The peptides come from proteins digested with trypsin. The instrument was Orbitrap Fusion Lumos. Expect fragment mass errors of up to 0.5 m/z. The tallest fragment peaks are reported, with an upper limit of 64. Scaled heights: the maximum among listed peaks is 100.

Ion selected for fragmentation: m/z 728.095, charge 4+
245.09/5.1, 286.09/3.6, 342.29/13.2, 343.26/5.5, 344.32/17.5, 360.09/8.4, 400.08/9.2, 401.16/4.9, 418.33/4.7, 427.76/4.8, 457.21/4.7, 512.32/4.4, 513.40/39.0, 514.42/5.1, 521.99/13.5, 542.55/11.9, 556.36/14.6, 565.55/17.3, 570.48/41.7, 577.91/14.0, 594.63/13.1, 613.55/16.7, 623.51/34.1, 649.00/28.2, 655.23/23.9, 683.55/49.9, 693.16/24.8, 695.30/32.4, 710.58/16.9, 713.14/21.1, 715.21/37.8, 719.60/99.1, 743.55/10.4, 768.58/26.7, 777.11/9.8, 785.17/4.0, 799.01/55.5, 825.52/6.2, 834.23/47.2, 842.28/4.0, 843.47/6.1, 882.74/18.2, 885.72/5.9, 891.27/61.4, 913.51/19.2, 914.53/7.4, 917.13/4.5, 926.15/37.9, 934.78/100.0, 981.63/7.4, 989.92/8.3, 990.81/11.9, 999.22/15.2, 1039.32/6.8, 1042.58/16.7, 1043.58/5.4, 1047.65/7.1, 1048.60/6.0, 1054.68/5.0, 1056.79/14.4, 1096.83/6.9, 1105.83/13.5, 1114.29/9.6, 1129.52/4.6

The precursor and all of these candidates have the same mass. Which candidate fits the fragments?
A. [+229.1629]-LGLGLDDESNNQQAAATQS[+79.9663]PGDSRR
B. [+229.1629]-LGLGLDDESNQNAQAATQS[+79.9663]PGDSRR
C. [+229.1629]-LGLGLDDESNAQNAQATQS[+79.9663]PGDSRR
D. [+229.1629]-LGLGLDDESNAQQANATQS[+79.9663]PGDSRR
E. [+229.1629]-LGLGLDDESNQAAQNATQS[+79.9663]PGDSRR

Best fit: A

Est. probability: 0.95
Annotation: 934.78 -> y17++ | 891.27 -> y16++ | 683.55 -> b5 | 834.23 -> y15++ or b14-H2O++ | 570.48 -> b4 | 513.40 -> b3 | 623.51 -> y17+++ | 649.00 -> y12++ | 713.14 -> y13++ | 913.51 -> b7 | 344.32 -> y6++ | 565.55 -> b9++ | 1042.58 -> b8 | 999.22 -> y18++ | 1056.79 -> y19++ | 577.91 -> y10++ | 521.99 -> b8++ | 342.29 -> b5++ | 594.63 -> y16+++ | 743.55 -> b12++ | 777.11 -> y14++ | 1114.29 -> y20++ | 989.92 -> y18-H2O++ | 914.53 -> b7 13C | 1047.65 -> y19-H2O++ | 1043.58 -> b8 13C | 514.42 -> b3 13C | 427.76 -> y7++ | 418.33 -> y3 | 1129.52 -> b9 | 785.17 -> y15-H3PO4++